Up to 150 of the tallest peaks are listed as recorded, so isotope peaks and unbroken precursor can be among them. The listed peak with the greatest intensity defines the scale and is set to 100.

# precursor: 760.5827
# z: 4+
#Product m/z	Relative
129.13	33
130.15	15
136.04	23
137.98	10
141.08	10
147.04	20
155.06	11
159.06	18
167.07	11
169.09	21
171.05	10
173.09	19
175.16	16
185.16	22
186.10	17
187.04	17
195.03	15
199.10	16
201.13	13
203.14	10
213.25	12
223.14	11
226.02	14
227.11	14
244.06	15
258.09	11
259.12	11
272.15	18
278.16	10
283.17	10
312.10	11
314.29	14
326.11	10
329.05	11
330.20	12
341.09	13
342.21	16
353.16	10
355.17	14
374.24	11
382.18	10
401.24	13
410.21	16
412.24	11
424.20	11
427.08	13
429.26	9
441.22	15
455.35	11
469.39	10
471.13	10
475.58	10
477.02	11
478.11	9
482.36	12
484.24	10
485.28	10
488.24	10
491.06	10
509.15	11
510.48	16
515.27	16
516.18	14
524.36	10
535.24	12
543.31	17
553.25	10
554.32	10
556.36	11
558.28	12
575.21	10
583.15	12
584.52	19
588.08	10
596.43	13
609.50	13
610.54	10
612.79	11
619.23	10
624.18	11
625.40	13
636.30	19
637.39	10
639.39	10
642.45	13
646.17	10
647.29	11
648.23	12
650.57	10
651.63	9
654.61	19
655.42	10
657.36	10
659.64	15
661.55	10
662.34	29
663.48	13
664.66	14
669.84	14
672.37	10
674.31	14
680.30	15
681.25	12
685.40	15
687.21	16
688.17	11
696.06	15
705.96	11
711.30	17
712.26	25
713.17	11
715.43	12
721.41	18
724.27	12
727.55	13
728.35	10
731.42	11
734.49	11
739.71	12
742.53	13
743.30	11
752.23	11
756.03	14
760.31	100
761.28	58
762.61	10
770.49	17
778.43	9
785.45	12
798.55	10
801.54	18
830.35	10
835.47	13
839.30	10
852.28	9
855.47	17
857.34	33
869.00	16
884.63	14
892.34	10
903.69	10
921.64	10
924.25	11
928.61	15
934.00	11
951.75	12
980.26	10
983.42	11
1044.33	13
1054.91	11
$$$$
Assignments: none made
Candidates: not identified

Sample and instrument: Derived from Mus musculus. Tandem mass spectra were obtained on Orbitrap Fusion Lumos. Fragment tolerance: 0.5 m/z.